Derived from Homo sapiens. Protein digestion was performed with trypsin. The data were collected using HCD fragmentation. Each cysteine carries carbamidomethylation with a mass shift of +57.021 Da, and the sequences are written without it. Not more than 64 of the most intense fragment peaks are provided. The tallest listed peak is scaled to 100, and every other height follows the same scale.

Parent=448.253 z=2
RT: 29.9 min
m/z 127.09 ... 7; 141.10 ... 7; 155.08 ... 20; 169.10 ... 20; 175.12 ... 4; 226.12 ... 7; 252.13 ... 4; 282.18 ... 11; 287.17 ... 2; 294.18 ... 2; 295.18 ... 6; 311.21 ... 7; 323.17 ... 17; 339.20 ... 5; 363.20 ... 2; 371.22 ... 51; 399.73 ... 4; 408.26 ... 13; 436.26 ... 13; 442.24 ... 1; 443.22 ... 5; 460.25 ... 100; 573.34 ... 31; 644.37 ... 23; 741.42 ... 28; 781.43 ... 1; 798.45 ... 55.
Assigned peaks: {"y1": 175.12, "y3": 363.20, "y4": 460.25, "y5": 573.34, "y5++": 287.17, "y6": 644.37, "y7": 741.42, "y7++": 371.22, "y8": 798.45, "y8++": 399.73, "b2": 155.08, "b3": 252.13, "b4": 323.17, "b5": 436.26, "y4-H2O": 442.24, "y4-NH3": 443.22, "y8-NH3": 781.43, "a2": 127.09, "a4": 295.18, "a5": 408.26, "internal PA-CO": 141.10, "internal PA": 169.10, "internal GPA": 226.12, "internal PAL": 282.18, "internal GPAL": 339.20}
Peptide matches:
  PGPALPSTR (confidence 0.99)
PTMs: none | Elemental formula: C39H66N12O12 | Calculated mass: 894.4923 Da | Intensity explained: 98% | Protein: Proline and serine-rich protein 2 (PROSER2, Q86WR7) | Species: Homo sapiens | Residues whose order the peaks leave open: S7-T8